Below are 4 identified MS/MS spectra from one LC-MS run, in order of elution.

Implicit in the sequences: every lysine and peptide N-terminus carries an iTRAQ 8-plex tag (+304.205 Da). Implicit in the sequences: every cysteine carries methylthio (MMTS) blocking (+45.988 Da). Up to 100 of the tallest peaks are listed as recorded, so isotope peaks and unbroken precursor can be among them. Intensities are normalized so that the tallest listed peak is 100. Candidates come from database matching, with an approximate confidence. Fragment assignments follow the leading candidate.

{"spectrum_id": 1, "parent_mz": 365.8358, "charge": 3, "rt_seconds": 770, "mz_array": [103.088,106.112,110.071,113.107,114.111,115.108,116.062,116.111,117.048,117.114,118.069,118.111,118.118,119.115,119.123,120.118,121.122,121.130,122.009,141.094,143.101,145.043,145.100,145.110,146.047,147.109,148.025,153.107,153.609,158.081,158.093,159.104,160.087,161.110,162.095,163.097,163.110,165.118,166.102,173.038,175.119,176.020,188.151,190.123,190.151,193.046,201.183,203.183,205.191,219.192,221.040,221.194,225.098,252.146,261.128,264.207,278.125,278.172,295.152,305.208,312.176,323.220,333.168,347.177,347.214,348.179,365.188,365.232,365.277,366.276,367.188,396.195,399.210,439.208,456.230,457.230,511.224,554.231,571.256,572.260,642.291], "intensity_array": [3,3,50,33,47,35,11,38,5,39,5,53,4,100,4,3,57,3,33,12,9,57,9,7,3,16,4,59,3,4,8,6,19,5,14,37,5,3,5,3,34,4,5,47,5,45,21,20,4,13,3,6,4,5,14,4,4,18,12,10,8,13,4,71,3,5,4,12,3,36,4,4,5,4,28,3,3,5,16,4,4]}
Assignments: 119.115 reporter ion; 121.122 reporter ion; 118.111 reporter ion; 110.071 imm. H; 114.111 reporter ion; 117.114 reporter ion; 116.111 reporter ion; 115.108 reporter ion; 175.119 y1; 113.107 reporter ion; 456.230 y4; 571.256 y5; 295.152 y2-NH3; 312.176 y2; 158.093 y1-NH3; 554.231 y5-NH3; 399.210 y3; 118.118 reporter ion; 642.291 y6; 439.208 y4-NH3; 572.260 y5 13C; 120.118 reporter ion; 457.230 y4 13C
Leading candidate: CADGSHR
How sure: high
Close rivals: none
Chemical formula: C35[13C]7H70N15[15N]O14S2
Calculated monoisotopic mass: 1094.4904 Da
Precursor error: -4.4 ppm
Matched intensity: 44%

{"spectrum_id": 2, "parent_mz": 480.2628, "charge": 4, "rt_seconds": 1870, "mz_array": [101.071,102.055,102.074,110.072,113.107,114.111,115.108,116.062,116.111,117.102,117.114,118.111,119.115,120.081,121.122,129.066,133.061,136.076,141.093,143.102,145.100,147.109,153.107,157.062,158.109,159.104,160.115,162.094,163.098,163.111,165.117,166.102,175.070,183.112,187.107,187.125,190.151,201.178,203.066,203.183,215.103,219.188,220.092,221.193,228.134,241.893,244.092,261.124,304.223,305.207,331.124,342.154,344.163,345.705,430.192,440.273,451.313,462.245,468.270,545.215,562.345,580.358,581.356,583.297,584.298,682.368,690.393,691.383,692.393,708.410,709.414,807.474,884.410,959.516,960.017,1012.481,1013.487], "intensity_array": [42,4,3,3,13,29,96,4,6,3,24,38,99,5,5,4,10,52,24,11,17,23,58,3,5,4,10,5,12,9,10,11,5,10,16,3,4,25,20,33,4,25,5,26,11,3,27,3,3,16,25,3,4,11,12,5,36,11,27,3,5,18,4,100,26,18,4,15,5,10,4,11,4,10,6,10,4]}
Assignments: 583.297 b2; 119.115 reporter ion; 115.108 reporter ion; 136.076 imm. Y; 101.071 imm. Q; 118.111 reporter ion; 451.313 y1; 114.111 reporter ion; 468.270 b1; 584.298 b2 13C; 331.124 internal-SDQ; 117.114 reporter ion; 580.358 y2; 682.368 b3; 305.207 tag ion; 691.383 y3-NH3; 113.107 reporter ion; 430.192 internal-VSDQ; 807.474 y4; 345.705 y3-H2O^2+; 708.410 y3; 959.516 precursor^2+; 1012.481 b6; 116.111 reporter ion; 960.017 precursor^2+ 13C; 440.273 a1; 562.345 y2-H2O; 692.393 y3-NH3 13C; 121.122 reporter ion; 709.414 y3 13C; 102.055 imm. E; 690.393 y3-H2O; 884.410 b5; 1013.487 b6 13C; 117.102 reporter ion; 102.074 imm. Q 13C
Leading candidate: YDVSDQVVQEK
How sure: high
Close rivals: none
Chemical formula: C70[13C]14H136N20[15N]2O28
Calculated monoisotopic mass: 1917.0305 Da
Precursor error: -4.4 ppm
Matched intensity: 62%

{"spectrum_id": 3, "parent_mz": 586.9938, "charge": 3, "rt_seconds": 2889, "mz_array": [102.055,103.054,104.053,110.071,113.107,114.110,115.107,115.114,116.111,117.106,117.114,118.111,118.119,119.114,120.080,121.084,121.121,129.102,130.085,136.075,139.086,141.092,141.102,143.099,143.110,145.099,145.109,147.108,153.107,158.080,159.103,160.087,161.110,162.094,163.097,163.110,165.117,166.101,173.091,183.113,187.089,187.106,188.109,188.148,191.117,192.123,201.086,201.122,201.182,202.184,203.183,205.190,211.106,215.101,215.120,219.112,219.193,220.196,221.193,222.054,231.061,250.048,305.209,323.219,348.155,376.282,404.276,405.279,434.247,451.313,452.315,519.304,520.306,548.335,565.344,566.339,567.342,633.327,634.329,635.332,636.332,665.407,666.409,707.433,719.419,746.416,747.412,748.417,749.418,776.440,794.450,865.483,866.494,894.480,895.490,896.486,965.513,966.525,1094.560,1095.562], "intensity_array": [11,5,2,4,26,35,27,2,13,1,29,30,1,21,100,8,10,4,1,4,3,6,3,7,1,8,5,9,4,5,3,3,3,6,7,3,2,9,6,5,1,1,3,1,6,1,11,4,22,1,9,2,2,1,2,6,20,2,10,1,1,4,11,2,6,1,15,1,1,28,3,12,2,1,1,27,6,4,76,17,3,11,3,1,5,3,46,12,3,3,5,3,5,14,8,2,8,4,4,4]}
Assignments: 634.329 b3; 747.412 b4; 114.110 reporter ion; 118.111 reporter ion; 117.114 reporter ion; 451.313 y1; 566.339 y2; 115.107 reporter ion; 113.107 reporter ion; 119.114 reporter ion; 635.332 b3 13C; 404.276 b1; 894.480 b5; 116.111 reporter ion; 519.304 b2; 748.417 b4 13C; 665.407 y3; 102.055 imm. E; 305.209 tag ion; 201.086 internal-AE; 121.121 reporter ion; 965.513 b6; 895.490 b5 13C; 219.112 internal-FA; 567.342 y2 13C; 173.091 internal-AE-CO; 191.117 internal-FA-CO; 719.419 a4; 794.450 y4; 1094.560 b7; 1095.562 b7 13C; 666.409 y3 13C; 636.332 b3 13C2; 452.315 y1 13C; 776.440 y4-H2O; 865.483 y5; 749.418 b4 13C2; 520.306 b2 13C; 115.114 reporter ion; 187.106 internal-VD-CO; 215.101 internal-VD; 548.335 y2-H2O; 192.123 internal-FA-CO 13C; 117.106 reporter ion; 118.119 reporter ion; 231.061 internal-DD; 376.282 a1; 405.279 b1 13C
Leading candidate: VDDIFAEVDK
How sure: high
Close rivals: none
Chemical formula: C65[13C]14H127N17[15N]2O25
Calculated monoisotopic mass: 1757.9661 Da
Precursor error: -3.7 ppm
Matched intensity: 63%

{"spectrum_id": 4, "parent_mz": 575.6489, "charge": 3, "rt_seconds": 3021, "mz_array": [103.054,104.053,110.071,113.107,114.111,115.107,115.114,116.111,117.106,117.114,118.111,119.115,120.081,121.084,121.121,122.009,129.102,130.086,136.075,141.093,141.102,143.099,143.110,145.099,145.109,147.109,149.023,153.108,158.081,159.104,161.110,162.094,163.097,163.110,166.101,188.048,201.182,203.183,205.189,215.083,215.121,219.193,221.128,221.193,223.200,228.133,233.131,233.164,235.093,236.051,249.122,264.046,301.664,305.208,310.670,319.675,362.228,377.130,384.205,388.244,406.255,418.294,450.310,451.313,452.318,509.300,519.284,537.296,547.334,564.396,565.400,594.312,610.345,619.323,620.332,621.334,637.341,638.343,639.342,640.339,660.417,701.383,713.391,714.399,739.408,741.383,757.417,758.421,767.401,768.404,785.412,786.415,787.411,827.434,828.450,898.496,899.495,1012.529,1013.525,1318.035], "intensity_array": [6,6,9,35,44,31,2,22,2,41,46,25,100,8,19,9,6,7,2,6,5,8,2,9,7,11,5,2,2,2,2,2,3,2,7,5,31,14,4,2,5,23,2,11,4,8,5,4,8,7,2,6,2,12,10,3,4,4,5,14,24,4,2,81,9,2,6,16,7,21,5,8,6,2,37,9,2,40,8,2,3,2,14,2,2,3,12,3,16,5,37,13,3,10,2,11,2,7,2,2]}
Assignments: 451.313 y1; 118.111 reporter ion; 114.111 reporter ion; 117.114 reporter ion; 638.343 b3; 785.412 b4; 620.332 b3-H2O; 113.107 reporter ion; 115.107 reporter ion; 119.115 reporter ion; 406.255 b1; 116.111 reporter ion; 564.396 y2; 121.121 reporter ion; 537.296 b2; 767.401 b4-H2O; 713.391 y3; 786.415 b4 13C; 305.208 tag ion; 757.417 a4; 898.496 b5; 827.434 y4; 621.334 b3-H2O 13C; 452.318 y1 13C; 639.342 b3 13C; 228.133 internal-IN; 1012.529 b6; 236.051 internal-NC-CO; 519.284 b2-H2O; 104.053 imm. M; 610.345 a3; 264.046 internal-NC; 565.400 y2 13C; 768.404 b4-H2O 13C; 377.130 internal-INC; 787.411 b4 13C2; 758.421 a4 13C; 115.114 reporter ion; 1013.525 b6 13C; 509.300 a2; 221.128 internal-TF-CO; 714.399 y3 13C; 899.495 b5 13C; 249.122 internal-TF; 640.339 b3 13C2; 117.106 reporter ion
Leading candidate: TMTFINCIK
How sure: high
Close rivals: none
Chemical formula: C62[13C]14H129N17[15N]2O19S3
Calculated monoisotopic mass: 1723.9285 Da
Precursor error: -2.1 ppm
Matched intensity: 63%

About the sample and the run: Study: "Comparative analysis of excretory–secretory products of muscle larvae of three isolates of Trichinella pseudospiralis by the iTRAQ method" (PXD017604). Source organism: Trichinella pseudospiralis. Recorded for this sample: material: excretory-secretory products of muscle larvae; time: muscle larva stage; isolates mixed: USA, Australia, Russia (2 channels each). Digestion of the proteins employed trypsin. Data were collected on Q Exactive.